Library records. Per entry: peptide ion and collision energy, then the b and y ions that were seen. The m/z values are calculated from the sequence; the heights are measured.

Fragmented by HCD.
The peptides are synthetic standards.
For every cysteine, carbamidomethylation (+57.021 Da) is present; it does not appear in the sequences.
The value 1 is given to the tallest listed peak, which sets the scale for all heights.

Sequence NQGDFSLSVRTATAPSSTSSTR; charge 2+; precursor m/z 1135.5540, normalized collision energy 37
175.12 [0.26] (y1)
243.11 [0.14] (b2)
276.17 [0.06] (y2)
415.16 [0.09] (b4)
551.28 [0.04] (y5)
649.26 [0.04] (b6)
711.37 [0.04] (y14++)
754.89 [0.09] (y15++)
811.43 [0.04] (y16++)
822.40 [0.31] (y8)
893.43 [0.14] (y9)
928.48 [1.00] (y18++)
985.99 [0.04] (y19++)
994.48 [0.08] (y10)
1065.52 [0.12] (y11)
1104.54 [0.08] (b10)
1166.56 [0.20] (y12)
1377.68 [0.05] (b13)
1448.71 [0.10] (b14)

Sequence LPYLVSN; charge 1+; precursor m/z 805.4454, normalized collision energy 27
133.06 [0.04] (y1)
211.14 [0.19] (b2)
220.09 [0.12] (y2)
374.21 [1.00] (b3)
432.25 [0.06] (y4)
487.29 [0.65] (b4)
586.36 [0.65] (b5)
673.39 [0.11] (b6)
692.36 [0.13] (y6)

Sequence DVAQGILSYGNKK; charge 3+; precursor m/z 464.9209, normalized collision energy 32
147.11 [0.29] (y1)
215.10 [0.74] (b2)
275.21 [0.13] (y2)
286.14 [0.08] (b3)
305.17 [0.04] (y5++)
348.69 [0.08] (y6++)
389.25 [0.07] (y3)
405.23 [0.16] (y7++)
446.27 [0.34] (y4)
461.77 [0.04] (y8++)
471.22 [0.06] (b5)
490.28 [0.23] (y9++)
554.31 [0.07] (y10++)
584.30 [0.02] (b6)
589.83 [0.35] (y11++)
609.34 [0.42] (y5)
696.37 [0.90] (y6)
809.45 [1.00] (y7)
922.54 [0.12] (y8)
947.48 [0.02] (b9)
979.56 [0.79] (y9)

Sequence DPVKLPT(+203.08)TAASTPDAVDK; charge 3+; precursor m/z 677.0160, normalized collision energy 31
147.11 [0.07] (y1)
213.09 [0.13] (b2)
262.14 [0.11] (y2)
312.16 [0.40] (b3)
322.67 [0.05] (y6++)
361.21 [0.06] (y3)
432.25 [0.14] (y4)
440.25 [0.39] (b4)
553.33 [1.00] (b5)
644.33 [0.49] (y6)
650.39 [0.03] (b6)
745.37 [0.13] (y7)
832.40 [0.27] (y8)
903.44 [0.19] (y9)
974.48 [0.10] (y10)
1075.53 [0.07] (y11)

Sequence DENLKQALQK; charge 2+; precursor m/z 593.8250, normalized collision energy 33
147.11 [0.73] (y1)
245.08 [0.78] (b2)
275.17 [0.39] (y2)
294.18 [0.02] (y5++)
358.23 [0.08] (y6++)
359.12 [1.00] (b3)
364.68 [0.02] (b6++)
388.26 [0.20] (y3)
400.20 [0.08] (b7++)
414.77 [0.11] (y7++)
456.74 [0.02] (b8++)
459.29 [0.29] (y4)
471.79 [0.52] (y8++)
472.20 [0.25] (b4)
536.31 [0.32] (y9++)
587.35 [0.40] (y5)
600.30 [0.05] (b5)
715.45 [0.56] (y6)
728.36 [0.13] (b6)
799.39 [0.24] (b7)
828.53 [0.18] (y7)
912.48 [0.16] (b8)
942.57 [0.12] (y8)
1040.54 [0.05] (b9)

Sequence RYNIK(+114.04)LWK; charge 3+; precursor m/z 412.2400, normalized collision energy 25
147.11 [0.55] (y1)
223.64 [0.04] (y3++)
320.17 [0.11] (b2)
333.19 [0.96] (y2)
344.71 [0.06] (y4++)
395.22 [0.18] (b5++)
401.25 [0.12] (y5++)
434.21 [1.00] (b3)
446.28 [0.98] (y3)
544.80 [0.06] (b7++)
547.30 [0.55] (b4)
688.41 [0.60] (y4)
789.44 [0.16] (b5)
902.52 [0.12] (b6)

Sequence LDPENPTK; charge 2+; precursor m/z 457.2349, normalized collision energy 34
147.11 [0.25] (y1)
229.12 [0.27] (b2)
248.16 [0.10] (y2)
343.18 [0.94] (y6++)
345.21 [0.62] (y3)
400.69 [0.01] (y7++)
459.26 [0.38] (y4)
588.30 [0.30] (y5)
685.35 [1.00] (y6)
800.38 [0.11] (y7)

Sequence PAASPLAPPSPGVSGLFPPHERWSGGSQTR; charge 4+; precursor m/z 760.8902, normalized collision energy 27
169.10 [0.09] (b2)
175.12 [0.06] (y1)
240.13 [0.09] (b3)
327.17 [0.16] (b4)
498.91 [0.09] (y13+++)
537.30 [0.07] (b6)
548.28 [0.06] (y5)
605.30 [0.03] (y6)
608.34 [0.61] (b7)
633.65 [0.03] (y17+++)
666.67 [0.04] (y18+++)
699.34 [0.10] (y12++)
718.03 [0.36] (y20+++)
747.04 [0.03] (y21+++)
747.86 [0.77] (y13++)
779.39 [0.03] (y22+++)
811.74 [1.00] (y23+++)
812.75 [0.36] (b24+++)
821.40 [0.31] (y14++)
835.42 [0.04] (y24+++)
877.94 [0.11] (y15++)
889.48 [0.17] (b10)
905.46 [0.07] (y26+++)
906.45 [0.27] (y16++)
934.48 [0.03] (y27+++)
939.50 [0.06] (b20++)
949.97 [0.47] (y17++)
999.50 [0.03] (y18++)
1028.01 [0.10] (y19++)
1043.55 [0.10] (b12)
1076.54 [0.24] (y20++)
1120.05 [0.03] (y21++)
1168.58 [0.11] (y22++)
1217.11 [0.06] (y23++)
1286.67 [0.04] (b15)

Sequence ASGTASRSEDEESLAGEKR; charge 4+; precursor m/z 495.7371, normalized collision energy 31
159.08 [0.39] (b2)
175.12 [0.10] (y1)
245.14 [0.06] (y4++)
280.66 [0.23] (y5++)
303.21 [0.24] (y2)
317.15 [0.03] (b4)
337.20 [0.19] (y6++)
380.72 [0.22] (y7++)
432.26 [0.05] (y3)
445.24 [0.08] (y8++)
489.28 [0.68] (y4)
509.76 [0.05] (y9++)
531.59 [0.11] (y14+++)
555.27 [0.23] (y15+++)
560.32 [1.00] (y5)
567.28 [0.04] (y10++)
588.95 [0.19] (y16+++)
602.61 [0.07] (b18+++)
607.96 [0.66] (y17+++)
610.75 [0.02] (b12++)
636.97 [0.37] (y18+++)
673.40 [0.29] (y6)
675.31 [0.02] (y12++)
760.43 [0.35] (y7)
796.88 [0.06] (y14++)
832.40 [0.12] (y15++)
882.92 [0.02] (y16++)
889.47 [0.06] (y8)

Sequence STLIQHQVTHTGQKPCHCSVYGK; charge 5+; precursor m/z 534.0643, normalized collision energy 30
147.11 [0.32] (y1)
189.09 [0.74] (b2)
204.13 [0.34] (y2)
302.17 [0.06] (b3)
367.20 [0.36] (y3)
507.90 [0.08] (y13+++)
553.30 [0.08] (y5)
553.59 [0.10] (y14+++)
554.24 [0.22] (y9++)
662.98 [0.12] (y17+++)
708.67 [1.00] (y18+++)
710.83 [0.24] (y12++)
713.33 [0.26] (y6)
751.35 [0.28] (y19+++)
761.35 [0.76] (y13++)
789.05 [0.08] (y20+++)
829.88 [0.10] (y14++)
880.40 [0.10] (y15++)
929.94 [0.10] (y16++)
1107.47 [0.28] (y9)

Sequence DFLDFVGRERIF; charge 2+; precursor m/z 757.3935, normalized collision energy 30
166.09 [0.04] (y1)
263.10 [0.30] (b2)
279.17 [0.03] (y2)
376.19 [0.09] (b3)
389.22 [0.03] (y6++)
435.27 [0.12] (y3)
438.76 [0.08] (y7++)
491.21 [0.11] (b4)
512.29 [0.99] (y8++)
564.31 [0.04] (y4)
569.80 [0.05] (y9++)
618.31 [0.31] (b10++)
626.35 [0.09] (y10++)
638.28 [0.05] (b5)
674.85 [0.07] (b11++)
699.88 [1.00] (y11++)
777.44 [0.02] (y6)
950.47 [0.02] (b8)
1079.52 [0.04] (b9)
1138.60 [0.02] (y9)